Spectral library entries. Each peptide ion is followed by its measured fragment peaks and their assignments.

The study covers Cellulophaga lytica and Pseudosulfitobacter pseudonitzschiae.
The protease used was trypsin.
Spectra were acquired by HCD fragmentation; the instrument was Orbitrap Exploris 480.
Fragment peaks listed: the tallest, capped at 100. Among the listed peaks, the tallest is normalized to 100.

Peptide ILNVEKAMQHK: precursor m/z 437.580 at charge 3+
101.071 7 imm(Q)
102.056 5 imm(E)
104.053 7 imm(M)
110.071 21 imm(H)
120.081 7
129.066 9
129.102 30 y1-H2O
130.086 9 y1-NH3
136.076 70
147.113 20 y1
156.077 4
159.112 12
175.120 10
186.124 10
187.108 5
199.180 53 a2
203.102 10
206.082 3
214.119 4
215.139 4
223.109 6
227.175 16 b2
228.136 7
231.098 8
233.093 6
234.146 5
246.092 5
251.103 100
258.109 5
262.151 6
266.161 13 y2-H2O
275.210 5
279.098 9
284.173 25 y2
285.135 9
295.184 5
298.155 3
299.138 10
322.185 9
335.173 3
371.717 8
372.212 5
373.163 3
374.169 4
375.205 11
379.688 16
385.194 4
388.291 5
404.252 7
419.747 5
420.204 3
428.192 8
428.259 5
428.765 7
431.244 16
432.249 25
444.284 18
445.251 10
448.197 12
449.201 15
467.211 3
485.762 3 y8++
501.373 8
503.317 10
534.268 4 y9-NH3++
542.785 15 y9++
543.277 9 y4
546.299 22
547.244 9
558.337 7
559.281 7
577.299 4
594.305 28
595.306 70
599.324 19 y10++
603.321 3
614.304 7 y5
616.403 7
629.374 14
630.324 6
631.318 3
643.361 4
644.398 17
647.347 92
657.328 4
670.321 8
688.432 5
710.318 10
742.408 11 y6
743.415 13
745.455 5
746.449 3
758.376 4
760.437 18
768.359 3
773.439 4
774.441 5
775.434 3
802.467 6
871.438 9 y7
Match confidence: 0.99